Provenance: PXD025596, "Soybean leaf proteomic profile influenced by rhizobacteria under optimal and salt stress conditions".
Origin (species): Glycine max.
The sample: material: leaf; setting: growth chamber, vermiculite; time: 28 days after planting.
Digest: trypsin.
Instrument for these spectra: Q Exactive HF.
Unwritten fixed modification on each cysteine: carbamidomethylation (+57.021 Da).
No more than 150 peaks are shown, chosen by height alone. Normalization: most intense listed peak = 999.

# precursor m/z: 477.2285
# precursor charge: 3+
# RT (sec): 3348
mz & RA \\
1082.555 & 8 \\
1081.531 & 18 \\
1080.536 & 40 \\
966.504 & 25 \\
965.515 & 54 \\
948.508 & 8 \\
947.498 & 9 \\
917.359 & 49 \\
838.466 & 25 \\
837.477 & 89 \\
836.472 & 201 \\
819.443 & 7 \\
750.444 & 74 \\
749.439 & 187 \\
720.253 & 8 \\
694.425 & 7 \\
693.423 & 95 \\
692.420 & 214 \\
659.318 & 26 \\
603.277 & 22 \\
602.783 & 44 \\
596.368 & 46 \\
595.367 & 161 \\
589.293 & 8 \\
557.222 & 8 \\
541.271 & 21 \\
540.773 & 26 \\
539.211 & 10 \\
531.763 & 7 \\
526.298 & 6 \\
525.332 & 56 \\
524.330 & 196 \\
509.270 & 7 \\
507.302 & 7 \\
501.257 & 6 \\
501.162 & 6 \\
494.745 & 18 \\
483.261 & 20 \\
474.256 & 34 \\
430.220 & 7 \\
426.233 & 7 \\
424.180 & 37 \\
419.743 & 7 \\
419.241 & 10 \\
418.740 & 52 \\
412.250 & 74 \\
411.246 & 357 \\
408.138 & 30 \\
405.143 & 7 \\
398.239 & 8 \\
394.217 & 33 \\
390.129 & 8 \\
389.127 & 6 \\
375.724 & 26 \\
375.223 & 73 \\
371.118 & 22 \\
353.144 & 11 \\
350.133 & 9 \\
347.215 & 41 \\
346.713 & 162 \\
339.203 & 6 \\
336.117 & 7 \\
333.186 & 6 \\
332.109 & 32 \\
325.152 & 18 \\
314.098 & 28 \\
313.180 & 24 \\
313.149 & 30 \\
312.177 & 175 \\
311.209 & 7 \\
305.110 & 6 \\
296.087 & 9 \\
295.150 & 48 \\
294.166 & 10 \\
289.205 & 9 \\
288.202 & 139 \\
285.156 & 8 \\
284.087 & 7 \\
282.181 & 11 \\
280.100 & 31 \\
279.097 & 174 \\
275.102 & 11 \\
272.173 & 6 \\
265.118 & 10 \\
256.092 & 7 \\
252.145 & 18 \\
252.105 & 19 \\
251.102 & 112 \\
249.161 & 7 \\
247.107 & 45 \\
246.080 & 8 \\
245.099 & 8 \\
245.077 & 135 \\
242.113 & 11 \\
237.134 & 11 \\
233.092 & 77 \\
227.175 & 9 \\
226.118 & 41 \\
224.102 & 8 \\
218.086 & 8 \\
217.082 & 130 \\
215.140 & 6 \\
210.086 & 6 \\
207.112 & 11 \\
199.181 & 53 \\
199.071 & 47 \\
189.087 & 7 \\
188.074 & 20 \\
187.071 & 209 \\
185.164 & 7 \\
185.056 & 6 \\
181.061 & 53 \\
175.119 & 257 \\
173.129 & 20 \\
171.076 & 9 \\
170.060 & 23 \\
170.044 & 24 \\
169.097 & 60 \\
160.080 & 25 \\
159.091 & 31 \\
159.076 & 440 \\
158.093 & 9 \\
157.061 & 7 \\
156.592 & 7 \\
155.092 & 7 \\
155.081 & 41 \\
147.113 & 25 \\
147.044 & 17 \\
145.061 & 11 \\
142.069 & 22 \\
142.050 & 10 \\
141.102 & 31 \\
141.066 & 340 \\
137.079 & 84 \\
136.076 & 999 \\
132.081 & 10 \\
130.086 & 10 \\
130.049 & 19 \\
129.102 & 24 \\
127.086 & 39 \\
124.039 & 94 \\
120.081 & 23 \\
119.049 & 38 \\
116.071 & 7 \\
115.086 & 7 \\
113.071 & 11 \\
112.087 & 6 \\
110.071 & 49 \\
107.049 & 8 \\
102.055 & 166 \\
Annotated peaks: 175.12 (y1), 312.18 (y2), 156.59 (y2++), 411.25 (y3), 524.33 (y4), 595.37 (y5), 692.42 (y6), 346.71 (y6++), 749.44 (y7), 375.22 (y7++), 836.47 (y8), 418.74 (y8++), 965.52 (y9), 483.26 (y9++), 1080.54 (y10), 540.77 (y10++), 187.07 (b2), 350.13 (b3), 158.09 (y1-NH3), 294.17 (y2-H2O), 295.15 (y2-NH3), 394.22 (y3-NH3), 507.30 (y4-NH3), 819.44 (y8-NH3), 947.50 (y9-H2O), 474.26 (y9-H2O++), 720.25 (b7-H2O), 159.08 (a2), 127.09 (int GP-CO), 141.10 (int PA-CO), 145.06 (int SG), 155.08 (int GP), 169.10 (int PA), 189.09 (int ES-CO), 199.07 (int ES-H2O), 217.08 (int ES), 224.10 (int SGP-H2O), 226.12 (int GPA), 237.13 (int VH), 242.11 (int SGP), 245.08 (int DE), 251.10 (int YD-CO), 279.10 (int YD), 282.18 (int PAI), 313.15 (int SGPA), 314.10 (int DES-H2O), 332.11 (int DES), 339.20 (int GPAI), 389.13 (int DESG), 390.13 (int EYD-H2O), 408.14 (int EYD), 102.06 (E immonium), 110.07 (H immonium), 112.09 (R-NH3 immonium), 136.08 (Y immonium), 137.08 (Y immonium isotope), 160.08 (a2 isotope), 188.07 (b2 isotope), 218.09 (int ES isotope), 246.08 (int DE isotope), 252.11 (int YD-CO isotope), 280.10 (int YD isotope), 313.18 (y2 isotope), 347.22 (y6++ isotope), 375.72 (y7++ isotope), 412.25 (y3 isotope), 419.24 (y8++ isotope), 419.74 (y8++ 2nd isotope), 525.33 (y4 isotope), 541.27 (y10++ isotope), 596.37 (y5 isotope), 693.42 (y6 isotope), 694.43 (y6 2nd isotope), 750.44 (y7 isotope), 837.48 (y8 isotope), 948.51 (y9-H2O isotope), 1081.53 (y10 isotope)
Best match: GEYDESGPAIVHR (99%)
Chemical formula: C61H92N18O22
Matched intensity: 78%
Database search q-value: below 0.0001
Neutral mass: 1428.664 Da